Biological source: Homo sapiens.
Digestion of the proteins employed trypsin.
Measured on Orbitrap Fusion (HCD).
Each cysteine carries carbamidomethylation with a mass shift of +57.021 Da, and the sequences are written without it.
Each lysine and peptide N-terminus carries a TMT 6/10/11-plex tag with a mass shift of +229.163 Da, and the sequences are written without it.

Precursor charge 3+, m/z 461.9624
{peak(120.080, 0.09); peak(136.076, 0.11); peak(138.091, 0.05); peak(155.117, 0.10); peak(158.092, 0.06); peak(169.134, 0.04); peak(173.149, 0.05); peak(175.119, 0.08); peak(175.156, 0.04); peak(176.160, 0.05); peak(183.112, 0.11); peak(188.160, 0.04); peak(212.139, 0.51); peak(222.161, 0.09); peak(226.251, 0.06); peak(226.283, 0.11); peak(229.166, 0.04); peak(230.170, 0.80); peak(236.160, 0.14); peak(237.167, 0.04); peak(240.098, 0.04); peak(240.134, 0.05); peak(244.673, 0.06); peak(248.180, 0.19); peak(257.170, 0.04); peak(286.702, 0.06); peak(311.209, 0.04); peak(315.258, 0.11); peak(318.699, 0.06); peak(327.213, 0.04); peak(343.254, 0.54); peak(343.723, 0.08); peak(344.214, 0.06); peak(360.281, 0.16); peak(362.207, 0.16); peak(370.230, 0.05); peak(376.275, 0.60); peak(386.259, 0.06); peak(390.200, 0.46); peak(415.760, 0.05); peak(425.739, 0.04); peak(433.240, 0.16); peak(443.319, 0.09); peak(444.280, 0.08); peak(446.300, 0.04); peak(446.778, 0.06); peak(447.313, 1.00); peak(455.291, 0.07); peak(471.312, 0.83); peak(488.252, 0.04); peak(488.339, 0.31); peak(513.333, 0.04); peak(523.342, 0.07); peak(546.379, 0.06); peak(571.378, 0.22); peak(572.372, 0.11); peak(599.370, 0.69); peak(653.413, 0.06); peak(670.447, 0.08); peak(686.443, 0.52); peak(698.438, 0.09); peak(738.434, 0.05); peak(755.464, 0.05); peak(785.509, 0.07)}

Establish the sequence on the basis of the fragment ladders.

Since the precursor at m/z 461.9624 has charge 3+, its neutral mass is 1382.865 Da.

From the C-terminus, the y series, with water plus one proton (19.018) as its origin:
y1 376.275: +357.257 = K(+229.16)
y2 447.313: +71.038 = A
y3 546.379: +99.066 = V
y? 686.443: +140.064 = a stretch that the mass alone does not identify
y? 785.509: +99.066 = V
The whole peptide (MH+) lies 598.36 above the last y ion, matching a stretch that the mass alone does not identify

Series: b; read from: N-terminus; start: a proton (1.007):
b1 343.254: +342.247 = L/I with the terminal +229.16
b2 471.312: +128.058 = Q
b3 599.370: +128.058 = Q
b4 698.438: +99.068 = V
b5 755.464: +57.026 = G

Across the two ladders, b 755.464 to the complement of y 546.379: 83.04 = T(-18.01)

Sequence matched: LQQVGT[-18.0106]VAK (theoretical mass 1382.865 Da). Caveat: nothing in these steps tells L from I.

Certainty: 90%
Annotation:
* 155.117 = internal T[-18.0106]V-CO
* 183.112 = internal T[-18.0106]V
* 230.170 = intact tag
* 240.134 = internal VGT[-18.0106]
* 315.258 = a(1)
* 343.254 = b(1)
* 343.723 = y(5)^2+
* 376.275 = y(1)
* 443.319 = a(2)
* 447.313 = y(2)
* 471.312 = b(2)
* 546.379 = y(3)
* 571.378 = a(3)
* 599.370 = b(3)
* 670.447 = a(4)
* 686.443 = y(5)
* 698.438 = b(4)
* 738.434 = b(5)-NH3
* 755.464 = b(5)
* 785.509 = y(6)